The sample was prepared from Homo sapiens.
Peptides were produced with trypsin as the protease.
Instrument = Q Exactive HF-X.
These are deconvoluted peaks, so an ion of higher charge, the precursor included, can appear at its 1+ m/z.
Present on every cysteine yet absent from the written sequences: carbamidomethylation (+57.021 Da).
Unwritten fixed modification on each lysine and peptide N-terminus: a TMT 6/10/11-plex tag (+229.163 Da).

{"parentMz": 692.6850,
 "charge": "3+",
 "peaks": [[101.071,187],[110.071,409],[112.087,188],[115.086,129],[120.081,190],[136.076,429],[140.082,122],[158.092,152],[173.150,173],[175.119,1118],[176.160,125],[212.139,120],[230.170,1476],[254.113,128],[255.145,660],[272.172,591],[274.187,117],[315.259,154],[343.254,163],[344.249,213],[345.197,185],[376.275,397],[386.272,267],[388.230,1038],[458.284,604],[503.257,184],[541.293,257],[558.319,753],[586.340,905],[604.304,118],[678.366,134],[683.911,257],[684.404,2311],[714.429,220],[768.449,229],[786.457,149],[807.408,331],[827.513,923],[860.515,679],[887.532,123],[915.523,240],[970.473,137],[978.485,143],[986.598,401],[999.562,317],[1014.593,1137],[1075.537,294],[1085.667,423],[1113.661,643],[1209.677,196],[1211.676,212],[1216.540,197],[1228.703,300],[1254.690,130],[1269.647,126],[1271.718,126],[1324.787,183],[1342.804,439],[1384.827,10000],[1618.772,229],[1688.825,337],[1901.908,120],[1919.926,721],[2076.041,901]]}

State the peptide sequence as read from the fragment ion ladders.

Precursor m/z = 692.6850, charge = 3+, neutral mass = 2075.033 Da.

Reading the y ions from the C-terminus, with water plus a proton (19.018) as the start:
y1 175.119: +156.101 = R
y2 274.187: +99.068 = V
y3 388.230: +114.043 = N
y4 503.257: +115.027 = a mass that would fit D
y5 860.515: +357.258 = K(+229.16)
y(n) 1269.647: +409.132 = unidentified residues
y(n) 1618.772: +349.125 = perhaps W + Y (order unknown)
From the final y ion to the whole peptide (MH+): 457.27 = perhaps D + L/I, or E + V, or M + P, or N + N, after taking off the terminal +229.16 (order unknown)

b series, N-terminal end first, starting from the mass of a proton (1.007):
b1 343.254: +342.247 = L/I with the terminal +229.16
b2 458.284: +115.030 = D
b4 678.366: +220.082 = perhaps G + Y (order unknown)
b5 807.408: +129.042 = E
b6 970.473: +163.065 = Y
b8 1216.540: +246.067 = perhaps D + M (order unknown)
b10 1688.825: +472.285 = perhaps D + K(+229.16) (order unknown)
Beyond the last b ion, up to the whole peptide (MH+, less water): 369.20 = unidentified residues

From these steps alone: LD{220.082}EY{246.067}K{115.027}NVR. Any L could be I.

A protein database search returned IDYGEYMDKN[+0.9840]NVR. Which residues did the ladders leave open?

Gap 220.082 -> YG (220.085)
Gap 246.067 -> MD (246.067)
Gap 115.027 -> N[+0.9840] (115.027)
Calculated mass 2075.040 Da; observed 2075.033 Da.

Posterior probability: 98%
Fragment matches: 175.119 is y1, 274.187 is y2, 388.230 is y3, 503.257 is y4, 860.515 is y5, 1269.647 is y8, 1618.772 is y11, 343.254 is b1, 458.284 is b2, 678.366 is b4, 807.408 is b5, 970.473 is b6, 1216.540 is b8, 1688.825 is b10, 158.092 is y1-NH3, 315.259 is a1, 2076.041 is precursor, 112.087 is immonium R-NH3, 136.076 is immonium Y, 230.170 is tag ion